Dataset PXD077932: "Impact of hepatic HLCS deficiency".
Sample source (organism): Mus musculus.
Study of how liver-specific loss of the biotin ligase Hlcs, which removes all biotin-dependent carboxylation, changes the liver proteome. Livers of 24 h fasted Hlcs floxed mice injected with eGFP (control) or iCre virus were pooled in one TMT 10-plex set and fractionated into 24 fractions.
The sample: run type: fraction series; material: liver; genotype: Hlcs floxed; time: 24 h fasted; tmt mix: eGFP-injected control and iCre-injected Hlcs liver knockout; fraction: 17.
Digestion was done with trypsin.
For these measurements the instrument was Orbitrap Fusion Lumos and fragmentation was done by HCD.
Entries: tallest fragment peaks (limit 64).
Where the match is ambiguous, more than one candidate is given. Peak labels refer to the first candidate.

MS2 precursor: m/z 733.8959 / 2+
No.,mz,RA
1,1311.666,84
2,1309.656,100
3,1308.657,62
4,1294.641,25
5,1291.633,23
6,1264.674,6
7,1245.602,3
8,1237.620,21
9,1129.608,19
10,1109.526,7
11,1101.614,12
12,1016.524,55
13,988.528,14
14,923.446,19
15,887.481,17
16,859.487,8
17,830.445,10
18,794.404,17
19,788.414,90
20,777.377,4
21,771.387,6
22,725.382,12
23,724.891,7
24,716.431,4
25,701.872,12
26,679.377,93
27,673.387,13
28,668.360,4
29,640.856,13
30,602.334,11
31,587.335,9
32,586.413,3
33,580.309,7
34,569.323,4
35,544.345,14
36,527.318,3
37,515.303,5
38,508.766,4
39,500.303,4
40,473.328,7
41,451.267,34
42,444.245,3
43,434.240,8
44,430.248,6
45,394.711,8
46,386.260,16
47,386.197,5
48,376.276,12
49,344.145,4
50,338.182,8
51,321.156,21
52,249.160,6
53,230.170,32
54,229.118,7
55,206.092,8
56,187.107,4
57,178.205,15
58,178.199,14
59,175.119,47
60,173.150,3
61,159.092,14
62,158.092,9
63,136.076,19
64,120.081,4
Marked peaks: 175.119 = y1 | 338.182 = y2 | 451.267 = y3 | 580.309 = y4 | 679.377 = y5 | 794.404 = y6 | 923.446 = y7 | 640.856 = y8^2 | 544.345 = b2 | 673.387 = b3 | 788.414 = b4 | 394.711 = b4^2 | 887.481 = b5 | 444.245 = b5^2 | 1016.524 = b6 | 508.766 = b6^2 | 1129.608 = b7 | 158.092 = y1-NH3 | 321.156 = y2-NH3 | 434.240 = y3-NH3 | 777.377 = y6-NH3 | 527.318 = b2-NH3 | 771.387 = b4-NH3 | 386.197 = b4-NH3^2 | 859.487 = a5 | 988.528 = a6 | 1101.614 = a7 | 724.891 = prec-H2O^2 | 725.382 = prec-NH3^2 | 229.118 = int VE | 344.145 = int EDV | 602.334 = int K[TMT6plex]ED | 136.076 = immonium Y | 159.092 = immonium W | 230.170 = tag ion
Call: WK[TMT6plex]EDVELYR 0.99
Molecular formula: C65[13C]4H104N15[15N]O19; Mass error: +0.3 ppm; Share of listed intensity explained: 58%; Protein: Apolipoprotein A-I (Apoa1, Q00623); Residues: 131-139; Species: Mus musculus; Neutral mass: 1465.777 Da